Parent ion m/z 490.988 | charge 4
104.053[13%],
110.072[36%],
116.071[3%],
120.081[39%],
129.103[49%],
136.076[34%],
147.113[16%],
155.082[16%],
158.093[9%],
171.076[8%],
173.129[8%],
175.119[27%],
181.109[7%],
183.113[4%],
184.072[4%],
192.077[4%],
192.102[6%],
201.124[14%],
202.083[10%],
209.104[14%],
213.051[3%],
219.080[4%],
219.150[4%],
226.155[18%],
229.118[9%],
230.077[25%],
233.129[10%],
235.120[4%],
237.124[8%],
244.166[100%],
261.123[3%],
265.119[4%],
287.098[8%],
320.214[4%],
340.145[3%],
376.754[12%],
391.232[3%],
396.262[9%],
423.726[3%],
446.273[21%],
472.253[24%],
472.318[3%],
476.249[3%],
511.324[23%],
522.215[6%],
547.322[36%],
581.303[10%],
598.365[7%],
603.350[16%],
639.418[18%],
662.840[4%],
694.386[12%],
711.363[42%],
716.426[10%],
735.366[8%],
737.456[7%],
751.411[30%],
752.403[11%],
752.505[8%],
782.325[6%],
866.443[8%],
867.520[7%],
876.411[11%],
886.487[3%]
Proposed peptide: EAMAHPYFAPVRDEATR
Estimated probability: 0.90
Other contenders: none close
Monoisotopic mass: 1959.9261 Da | Share of listed intensity explained: 29% | Cleavages seen: 7 of 16 | Species: Neurospora crassa | Precursor neutral mass: 1959.923 Da | Residues the ladder does not order: E1-H5, F8-A9, V11-D13, E14-T16
Matched peaks:
711.363 y12^2
120.081 imm F
110.072 imm H
136.076 imm Y
175.119 y1
472.253 y8^2
104.053 imm M
581.303 y10^2
158.093 y1-NH3
782.325 b7-H2O
522.215 b5-H2O
662.840 y11^2
340.145 int(MAH)
476.249 y4
423.726 y7^2

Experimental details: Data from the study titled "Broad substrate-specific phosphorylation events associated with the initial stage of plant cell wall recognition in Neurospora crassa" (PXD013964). The sample was prepared from Neurospora crassa. Experimental condition: strain: FGSC 2489; genotype: wild type; medium: Vogel's salts, pre-grown on 2% sucrose; treatment: D-galacturonic acid + L-rhamnose; dose: 1 mM each; time: 2 minute. Proteolysis: trypsin. The instrument used was Q Exactive.